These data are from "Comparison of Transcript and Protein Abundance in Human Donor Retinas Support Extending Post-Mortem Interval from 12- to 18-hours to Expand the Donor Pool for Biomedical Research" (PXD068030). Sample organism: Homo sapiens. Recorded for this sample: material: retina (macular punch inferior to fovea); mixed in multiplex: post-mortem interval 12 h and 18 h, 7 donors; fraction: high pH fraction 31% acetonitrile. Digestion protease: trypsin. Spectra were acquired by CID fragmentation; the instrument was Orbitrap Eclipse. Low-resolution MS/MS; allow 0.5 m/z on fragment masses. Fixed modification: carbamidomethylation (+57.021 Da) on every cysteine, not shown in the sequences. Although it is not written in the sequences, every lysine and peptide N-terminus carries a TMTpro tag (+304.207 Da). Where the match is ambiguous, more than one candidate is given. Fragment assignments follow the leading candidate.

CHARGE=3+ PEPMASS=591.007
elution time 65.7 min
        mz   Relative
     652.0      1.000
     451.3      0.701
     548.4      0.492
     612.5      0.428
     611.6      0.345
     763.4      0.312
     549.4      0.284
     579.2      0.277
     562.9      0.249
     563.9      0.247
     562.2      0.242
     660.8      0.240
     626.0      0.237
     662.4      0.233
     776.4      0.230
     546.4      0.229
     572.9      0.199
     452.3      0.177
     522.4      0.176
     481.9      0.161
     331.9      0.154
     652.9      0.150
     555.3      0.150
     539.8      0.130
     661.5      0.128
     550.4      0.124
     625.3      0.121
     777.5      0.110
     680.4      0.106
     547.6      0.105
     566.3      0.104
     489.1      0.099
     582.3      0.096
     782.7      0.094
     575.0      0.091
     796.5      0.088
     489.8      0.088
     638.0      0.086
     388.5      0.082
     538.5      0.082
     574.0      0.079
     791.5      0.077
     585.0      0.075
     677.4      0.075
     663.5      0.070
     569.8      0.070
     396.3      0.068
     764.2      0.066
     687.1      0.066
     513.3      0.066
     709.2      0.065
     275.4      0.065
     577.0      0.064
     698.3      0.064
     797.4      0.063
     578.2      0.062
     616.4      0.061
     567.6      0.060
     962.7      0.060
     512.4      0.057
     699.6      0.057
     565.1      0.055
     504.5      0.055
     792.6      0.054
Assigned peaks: [(451.3, "y(1) +K"), (522.4, "y(2) +A"), (680.4, "y(4) +GT"), (677.4, "b(3) +CVL"), (776.4, "b(4) +V"), (962.7, "b(5) +W"), (481.9, "b(5)^2"), (575.0, "b(7)^2 +EG"), (625.3, "b(8)^2 +T"), (660.8, "b(9)^2 +A"), (662.4, "y(4)-H2O"), (616.4, "b(8)-H2O^2"), (652.0, "b(9)-H2O^2"), (546.4, "b(6)^2 or b(2)-H2O"), (452.3, "y(1)+i"), (777.5, "b(4)+i")]
Suggested sequence: CVLVWEGTAK
ID confidence: 0.90
Next best: M(+15.99)PMIWLDLK (confidence 0.05)
The evidence is split between these peptides.
Modifications: only the fixed ones
Chemical formula: C68[13C]14H133N15[15N]4O21S
Monoisotopic mass: 1769.9995 Da
Share of listed intensity explained: 37%
Bond coverage: 7 of 9
Measured neutral mass: 1769.999 Da
Order taken from the database: C1-L3